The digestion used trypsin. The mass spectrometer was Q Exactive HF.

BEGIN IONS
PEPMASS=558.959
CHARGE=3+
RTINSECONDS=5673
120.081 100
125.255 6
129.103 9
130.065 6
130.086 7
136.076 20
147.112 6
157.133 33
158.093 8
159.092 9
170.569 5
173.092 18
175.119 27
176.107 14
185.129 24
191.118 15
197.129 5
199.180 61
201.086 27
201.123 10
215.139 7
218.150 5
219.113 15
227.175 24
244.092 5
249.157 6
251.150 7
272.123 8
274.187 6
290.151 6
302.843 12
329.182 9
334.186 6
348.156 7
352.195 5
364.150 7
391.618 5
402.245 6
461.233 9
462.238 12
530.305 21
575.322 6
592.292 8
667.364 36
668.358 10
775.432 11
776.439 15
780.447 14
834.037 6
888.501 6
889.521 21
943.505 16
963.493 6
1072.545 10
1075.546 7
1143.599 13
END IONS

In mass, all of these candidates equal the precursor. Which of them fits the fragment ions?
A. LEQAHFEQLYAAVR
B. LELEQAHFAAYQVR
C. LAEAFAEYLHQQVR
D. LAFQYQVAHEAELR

Answer: C, LAEAFAEYLHQQVR. The counts of b and y ions that match are 3 for A, 3 for B, 11 for C and 2 for D.

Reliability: secure, 99%
Labelled peaks:
- 120.081: Imm-F
- 136.076: Imm-Y
- 157.133: a2
- 158.093: y1-17
- 173.092: int AE-28
- 175.119: y1
- 185.129: b2
- 191.118: int AF-28
- 201.086: int AE
- 219.113: int AF
- 251.150: int LH
- 272.123: int AEA
- 274.187: y2
- 290.151: int AFA
- 334.186: y5(2+)
- 348.156: int EAF
- 364.150: int AEY
- 402.245: y3
- 530.305: y4
- 667.364: y5
- 780.447: y6
- 943.505: y7
- 1072.545: y8
- 1143.599: y9